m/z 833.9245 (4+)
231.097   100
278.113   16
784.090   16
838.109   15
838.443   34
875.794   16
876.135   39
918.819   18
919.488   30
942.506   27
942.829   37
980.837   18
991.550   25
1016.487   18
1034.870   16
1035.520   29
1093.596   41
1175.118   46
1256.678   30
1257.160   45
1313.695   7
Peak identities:
ion	m/z
b2	231.097
internal YN	278.113
y20+++	838.109
y20+++ isotope	838.443
y21+++	875.794
y21+++ isotope	876.135
y22+++	918.819
y23+++	942.506
y16++	991.550
y25+++	1034.870
y18++	1093.596
y19++	1175.118
y20++	1256.678
Hits:
  TEYNAELYYGFHVTNWLTVRPNLQYIK	highly likely
Formula: C157H226N38O43 | Calculated monoisotopic mass: 3331.6666 Da | Precursor error: +0.7 ppm | Matched intensity: 68% | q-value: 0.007 | Taxon: Pseudomonas putida | Residues whose order the peaks leave open: T1-E2, Y3-N4, G10-F11, H12-K27

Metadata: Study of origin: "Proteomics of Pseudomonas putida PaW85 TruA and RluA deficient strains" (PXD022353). Sampled organism(s): Pseudomonas putida KT2440. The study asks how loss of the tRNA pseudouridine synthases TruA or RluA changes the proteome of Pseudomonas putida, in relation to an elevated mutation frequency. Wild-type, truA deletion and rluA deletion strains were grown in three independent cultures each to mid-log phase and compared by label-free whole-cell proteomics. Recorded for this sample: strain: PaW85 (KT2440 isogenic); material: whole cells; genotype: wild type; medium: M9 glucose + casamino acids; time: mid-log phase. Proteolytic enzyme: trypsin. Measured on LTQ Orbitrap XL.